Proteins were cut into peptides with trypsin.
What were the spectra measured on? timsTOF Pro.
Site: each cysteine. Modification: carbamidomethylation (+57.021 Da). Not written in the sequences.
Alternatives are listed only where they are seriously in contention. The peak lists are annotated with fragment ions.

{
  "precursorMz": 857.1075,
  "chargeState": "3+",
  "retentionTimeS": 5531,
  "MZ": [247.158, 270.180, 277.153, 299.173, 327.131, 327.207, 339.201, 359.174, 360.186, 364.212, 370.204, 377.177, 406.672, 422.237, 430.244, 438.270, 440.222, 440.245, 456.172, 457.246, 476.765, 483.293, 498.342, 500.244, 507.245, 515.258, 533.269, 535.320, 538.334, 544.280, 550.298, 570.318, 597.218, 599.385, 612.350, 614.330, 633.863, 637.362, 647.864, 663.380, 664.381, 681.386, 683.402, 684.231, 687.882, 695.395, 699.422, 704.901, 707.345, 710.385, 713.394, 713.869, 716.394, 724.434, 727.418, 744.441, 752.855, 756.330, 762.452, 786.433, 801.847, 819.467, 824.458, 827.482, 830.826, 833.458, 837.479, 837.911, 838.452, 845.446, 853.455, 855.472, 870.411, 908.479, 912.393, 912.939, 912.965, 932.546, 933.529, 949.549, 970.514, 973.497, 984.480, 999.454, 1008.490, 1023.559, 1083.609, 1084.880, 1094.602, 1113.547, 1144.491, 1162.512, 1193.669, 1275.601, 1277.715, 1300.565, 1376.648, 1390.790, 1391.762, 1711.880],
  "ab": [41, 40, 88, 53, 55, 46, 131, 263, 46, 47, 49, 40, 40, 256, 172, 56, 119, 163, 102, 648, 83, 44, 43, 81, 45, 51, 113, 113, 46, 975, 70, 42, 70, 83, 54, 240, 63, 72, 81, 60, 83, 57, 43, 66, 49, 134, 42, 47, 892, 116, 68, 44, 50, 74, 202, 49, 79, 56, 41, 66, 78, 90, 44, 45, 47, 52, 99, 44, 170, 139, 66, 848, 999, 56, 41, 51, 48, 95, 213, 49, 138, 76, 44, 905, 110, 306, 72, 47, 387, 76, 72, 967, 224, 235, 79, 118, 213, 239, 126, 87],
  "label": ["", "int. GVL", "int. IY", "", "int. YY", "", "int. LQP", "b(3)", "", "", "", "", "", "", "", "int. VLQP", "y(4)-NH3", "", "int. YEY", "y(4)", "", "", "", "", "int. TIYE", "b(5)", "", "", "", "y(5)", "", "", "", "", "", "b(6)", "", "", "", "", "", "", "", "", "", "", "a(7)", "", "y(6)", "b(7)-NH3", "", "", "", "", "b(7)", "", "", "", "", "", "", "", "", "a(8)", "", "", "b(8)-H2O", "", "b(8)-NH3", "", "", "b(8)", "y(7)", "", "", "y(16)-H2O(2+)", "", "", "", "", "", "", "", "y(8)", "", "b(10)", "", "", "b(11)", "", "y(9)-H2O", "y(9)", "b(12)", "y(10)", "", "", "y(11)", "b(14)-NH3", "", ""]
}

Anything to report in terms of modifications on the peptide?
No, there is none to report.

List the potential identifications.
{"MLNVGVLQPAAVTIYEYYSPNAR": "very high"}

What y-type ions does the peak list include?
y4, y5, y6, y7, y8, y9, y10 and y11.

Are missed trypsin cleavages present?
Missed cleavages: none.